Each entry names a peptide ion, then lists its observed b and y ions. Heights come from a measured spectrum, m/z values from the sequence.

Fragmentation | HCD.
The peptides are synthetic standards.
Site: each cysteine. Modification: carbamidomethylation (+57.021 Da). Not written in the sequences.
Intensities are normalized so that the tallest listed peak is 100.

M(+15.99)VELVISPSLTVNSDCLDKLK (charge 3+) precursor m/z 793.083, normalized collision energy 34
147.113 [16] [y1]
247.111 [83] [b2]
260.197 [14] [y2]
376.154 [100] [b3]
388.292 [19] [y3]
489.238 [37] [b4]
503.319 [13] [y4]
546.771 [4] [y9^2]
588.306 [22] [b5]
596.306 [3] [y10^2]
616.403 [5] [y5]
646.829 [8] [y11^2]
701.390 [9] [b6]
703.371 [7] [y12^2]
746.887 [6] [y13^2]
776.433 [24] [y6]
788.422 [7] [b7]
795.414 [58] [y14^2]
838.930 [25] [y15^2]
891.460 [12] [y7]
895.472 [7] [y16^2]
945.006 [3] [y17^2]
972.507 [6] [b9]
978.492 [21] [y8]
1092.535 [55] [y9]
1191.604 [32] [y10]
1292.651 [47] [y11]
1405.736 [7] [y12]
1492.768 [8] [y13]
1589.820 [27] [y14]
1676.852 [13] [y15]

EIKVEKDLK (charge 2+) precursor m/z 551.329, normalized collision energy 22
147.113 [9] [y1]
243.134 [5] [b2]
260.197 [100] [y2]
371.229 [2] [b3]
375.224 [5] [y3]
430.266 [29] [y7^2]
470.297 [5] [b4]
478.277 [3] [b8^2]
486.808 [39] [y8^2]
503.319 [5] [y4]
599.340 [4] [b5]
632.361 [11] [y5]
727.435 [4] [b6]
731.430 [18] [y6]
842.462 [56] [b7]
859.525 [12] [y7]
955.546 [8] [b8]

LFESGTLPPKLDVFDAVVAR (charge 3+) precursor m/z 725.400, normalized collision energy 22
175.119 [2] [y1]
246.156 [2] [y2]
261.160 [40] [b2]
345.224 [5] [y3]
389.216 [3] [y7^2]
390.202 [13] [b3]
438.751 [1] [y8^2]
444.293 [6] [y4]
477.234 [6] [b4]
515.330 [8] [y5]
534.256 [3] [b5]
616.854 [1] [y11^2]
630.357 [13] [y6]
635.304 [7] [b6]
649.853 [3] [b12^2]
665.380 [4] [y12^2]
699.387 [7] [b13^2]
713.906 [100] [y13^2]
748.388 [15] [b7]
770.448 [13] [y14^2]
772.922 [2] [b14^2]
777.425 [13] [y7]
820.972 [11] [y15^2]
830.435 [4] [b15^2]
845.440 [2] [b8]
849.483 [18] [y16^2]
865.954 [2] [b16^2]
876.494 [3] [y8]
892.999 [36] [y17^2]
915.488 [2] [b17^2]
957.520 [53] [y18^2]
991.521 [2] [y9]
1031.054 [8] [y19^2]
1397.767 [2] [b13]

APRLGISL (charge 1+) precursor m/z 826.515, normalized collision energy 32
169.097 [15] [b2]
325.198 [100] [b3]
438.282 [16] [b4]
495.304 [20] [b5]
608.388 [28] [b6]
658.425 [93] [y6]
695.420 [68] [b7]
755.477 [20] [y7]

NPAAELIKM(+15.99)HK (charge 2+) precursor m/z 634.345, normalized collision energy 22
147.113 [46] [y1]
354.177 [46] [b4]
431.207 [90] [y3]
559.302 [66] [y4]
561.292 [100] [b10^2]
577.324 [77] [y10^2]
596.304 [59] [b6]
672.386 [45] [y5]
709.388 [46] [b7]
914.513 [71] [y7]
985.550 [54] [y8]

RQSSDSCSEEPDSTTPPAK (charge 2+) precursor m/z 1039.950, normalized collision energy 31
147.113 [1] [y1]
285.167 [2] [b2]
315.203 [8] [y3]
412.255 [100] [y4]
513.303 [7] [y5]
574.258 [16] [b5]
701.383 [9] [y7]
882.852 [1] [b16^2]
908.353 [1] [b8]
913.463 [8] [y9]
1037.395 [6] [b9]
1042.505 [2] [y10]
1166.438 [17] [b10]
1378.518 [8] [b12]
1505.642 [2] [y14]
1667.645 [5] [b15]

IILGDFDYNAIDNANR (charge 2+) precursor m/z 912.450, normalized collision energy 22
175.119 [5] [y1]
227.175 [56] [b2]
289.162 [9] [y2]
340.259 [17] [b3]
360.199 [7] [y3]
397.281 [5] [b4]
474.242 [15] [y4]
512.308 [13] [b5]
589.269 [42] [y5]
656.799 [1] [y11^2]
659.376 [9] [b6]
702.353 [22] [y6]
714.313 [1] [y12^2]
742.824 [6] [y13^2]
773.390 [19] [y7]
774.403 [16] [b7]
799.366 [100] [y14^2]
855.908 [8] [y15^2]
887.433 [28] [y8]
937.467 [7] [b8]
1050.496 [21] [y9]
1051.510 [12] [b9]
1122.547 [8] [b10]
1165.523 [23] [y10]
1235.631 [8] [b11]
1312.592 [17] [y11]
1350.658 [3] [b12]
1427.619 [9] [y12]
1464.701 [1] [b13]
1484.640 [28] [y13]
1535.738 [2] [b14]
1597.724 [19] [y14]
1649.781 [1] [b15]

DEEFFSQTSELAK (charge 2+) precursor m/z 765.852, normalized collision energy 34
147.113 [25] [y1]
218.150 [15] [y2]
245.077 [100] [b2]
331.234 [14] [y3]
374.119 [78] [b3]
460.277 [9] [y4]
521.188 [11] [b4]
547.309 [15] [y5]
579.295 [8] [y10^2]
648.356 [20] [y6]
776.415 [10] [y7]
863.447 [50] [y8]
1010.515 [35] [y9]
1157.584 [30] [y10]
1286.626 [3] [y11]

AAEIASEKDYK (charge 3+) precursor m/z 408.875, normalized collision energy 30
143.081 [52] [b2]
147.113 [31] [y1]
272.124 [8] [b3]
310.176 [72] [y2]
385.190 [17] [y6^2]
420.709 [31] [y7^2]
425.203 [21] [y3]
477.251 [24] [y8^2]
541.772 [9] [y9^2]
553.298 [20] [y4]
577.290 [8] [y10^2]
682.341 [14] [y5]
769.373 [58] [y6]
840.410 [100] [y7]
953.494 [18] [y8]

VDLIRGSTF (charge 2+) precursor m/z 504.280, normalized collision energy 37
166.086 [53] [y1]
215.103 [32] [b2]
267.134 [9] [y2]
328.187 [7] [b3]
567.289 [26] [y5]
597.372 [5] [b5]
654.393 [2] [b6]
680.373 [46] [y6]
741.425 [9] [b7]
793.457 [93] [y7]
842.473 [7] [b8]
908.484 [100] [y8]

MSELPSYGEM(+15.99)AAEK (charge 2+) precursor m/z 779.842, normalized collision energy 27
147.113 [2] [y1]
219.080 [11] [b2]
276.155 [1] [y2]
347.193 [1] [y3]
348.122 [59] [b3]
418.230 [1] [y4]
457.700 [1] [y8^2]
461.206 [17] [b4]
549.742 [33] [y10^2]
558.259 [1] [b5]
565.265 [2] [y5]
606.284 [8] [y11^2]
645.291 [1] [b6]
670.806 [1] [y12^2]
694.308 [1] [y6]
714.322 [1] [y13^2]
751.329 [10] [y7]
808.355 [1] [b7]
865.376 [1] [b8]
914.392 [5] [y8]
1001.424 [8] [y9]
1098.477 [100] [y10]
1211.561 [5] [y11]
1340.604 [2] [y12]
1427.636 [1] [y13]

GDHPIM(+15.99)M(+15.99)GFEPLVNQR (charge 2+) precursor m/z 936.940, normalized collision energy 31
175.119 [13] [y1]
310.115 [100] [b3]
407.167 [11] [b4]
417.220 [28] [y3]
516.289 [14] [y4]
520.251 [23] [b5]
726.426 [71] [y6]
782.387 [17] [y13^2]
855.468 [20] [y7]
1002.537 [6] [y8]
1059.558 [36] [y9]
1147.455 [6] [b10]
1206.594 [13] [y10]